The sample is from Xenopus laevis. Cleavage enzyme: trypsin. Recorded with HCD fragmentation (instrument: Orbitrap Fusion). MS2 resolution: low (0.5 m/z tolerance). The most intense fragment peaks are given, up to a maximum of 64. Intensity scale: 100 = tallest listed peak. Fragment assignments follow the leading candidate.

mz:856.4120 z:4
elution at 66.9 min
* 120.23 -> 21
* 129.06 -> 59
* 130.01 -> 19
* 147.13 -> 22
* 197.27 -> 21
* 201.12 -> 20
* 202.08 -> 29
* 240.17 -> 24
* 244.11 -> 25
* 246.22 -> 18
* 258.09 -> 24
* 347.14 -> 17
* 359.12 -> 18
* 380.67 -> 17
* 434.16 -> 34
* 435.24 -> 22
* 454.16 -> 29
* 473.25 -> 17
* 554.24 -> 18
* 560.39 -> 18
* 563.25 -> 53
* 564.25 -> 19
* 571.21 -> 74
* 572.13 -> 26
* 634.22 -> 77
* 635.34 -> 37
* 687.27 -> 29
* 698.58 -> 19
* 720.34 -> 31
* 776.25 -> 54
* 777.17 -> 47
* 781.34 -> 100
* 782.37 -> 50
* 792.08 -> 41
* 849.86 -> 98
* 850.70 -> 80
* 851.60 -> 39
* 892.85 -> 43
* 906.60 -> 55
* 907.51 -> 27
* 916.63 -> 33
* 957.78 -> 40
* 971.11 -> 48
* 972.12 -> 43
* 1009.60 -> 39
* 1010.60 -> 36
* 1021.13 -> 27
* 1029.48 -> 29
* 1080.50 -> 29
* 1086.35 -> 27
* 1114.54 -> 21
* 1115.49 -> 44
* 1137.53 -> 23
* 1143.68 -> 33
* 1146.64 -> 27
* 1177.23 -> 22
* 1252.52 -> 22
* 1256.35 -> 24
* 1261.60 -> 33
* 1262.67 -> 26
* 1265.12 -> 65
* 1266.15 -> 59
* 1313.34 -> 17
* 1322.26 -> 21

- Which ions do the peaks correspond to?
  y1 (147.13) | y2 (246.22) | y3 (347.14) | y4 (434.16) | y5 (563.25) | y6 (634.22) | y7 (781.34) | y9 (1009.60) | y10 (1137.53) | y11 (1252.52) | b2 (258.09) | b4 (454.16) | b13²⁺ (720.34) | b15²⁺ (849.86) | b16²⁺ (906.60) | b17²⁺ (971.11) | b19²⁺ (1086.35) | b20²⁺ (1143.68) | y1-H2O (129.06) | b2-H2O (240.17) | b14²⁺ or b7-H2O (776.25) | y5 iso1 (564.25) | y6 iso1 (635.34) | y7 iso1 (782.37)

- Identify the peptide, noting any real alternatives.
  KEPVPDQTSRENGLFLEDDDQDLFAESTVK, 0.99

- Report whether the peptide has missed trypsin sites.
  2 missed: after K1 and R10.

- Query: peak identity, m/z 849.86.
  The annotation at m/z 849.86 is b15²⁺, which stands for the first 15 residues (KEPVPDQTSRENGLF), charge 2+.

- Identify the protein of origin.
  Sorting nexin-1 (snx1.S, A0A8J1MS48), residues 46 to 75 (shared; other genes: 1).

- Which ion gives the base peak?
  Assignment for m/z 781.34: y7, i.e. the last 7 residues (FAESTVK), charge 1+.